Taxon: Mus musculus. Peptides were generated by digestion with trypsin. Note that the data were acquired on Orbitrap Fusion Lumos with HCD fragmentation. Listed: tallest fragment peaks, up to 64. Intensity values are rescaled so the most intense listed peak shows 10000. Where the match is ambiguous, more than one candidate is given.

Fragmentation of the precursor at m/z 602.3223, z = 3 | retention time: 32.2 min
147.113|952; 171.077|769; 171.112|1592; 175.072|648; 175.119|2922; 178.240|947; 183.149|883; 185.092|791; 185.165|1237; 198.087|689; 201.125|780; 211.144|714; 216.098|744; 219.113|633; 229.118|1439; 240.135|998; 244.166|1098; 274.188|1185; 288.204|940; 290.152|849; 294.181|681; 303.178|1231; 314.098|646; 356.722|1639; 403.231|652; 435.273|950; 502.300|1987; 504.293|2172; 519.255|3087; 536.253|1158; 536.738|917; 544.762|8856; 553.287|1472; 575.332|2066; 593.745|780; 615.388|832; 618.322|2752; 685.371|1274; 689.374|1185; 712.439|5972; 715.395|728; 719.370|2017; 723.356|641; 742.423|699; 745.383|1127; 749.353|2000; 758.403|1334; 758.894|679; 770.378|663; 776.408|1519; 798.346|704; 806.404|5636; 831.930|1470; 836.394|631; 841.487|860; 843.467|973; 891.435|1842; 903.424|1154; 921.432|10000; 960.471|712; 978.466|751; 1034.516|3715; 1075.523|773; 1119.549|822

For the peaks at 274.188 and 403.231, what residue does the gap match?
The gap comes to 129.043. The residue that fits is glutamate (E), residue mass 129.043.

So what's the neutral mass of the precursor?
Applying (m/z − 1.00728) × 3 yields 1803.945 Da.

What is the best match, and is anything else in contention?
AAFSKDESKEPIVEVR (prob. 99%)

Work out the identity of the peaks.
y6 712.439; y1 175.119; b7 749.353; y4 502.300; y6^2 356.722; y14^2 831.930; y13^2 758.403; y2 274.188; y7 841.487; b3 290.152; y5 615.388; b10-18 1075.523; y3 403.231; b8 836.394
Probably mixed in: GIIDSTVSEQR (2+, m/z 602.81): b2 171.112; y2 303.178; y4 519.255; y5 618.322; y6 719.370; y7 806.404; y8 921.432; y9 1034.516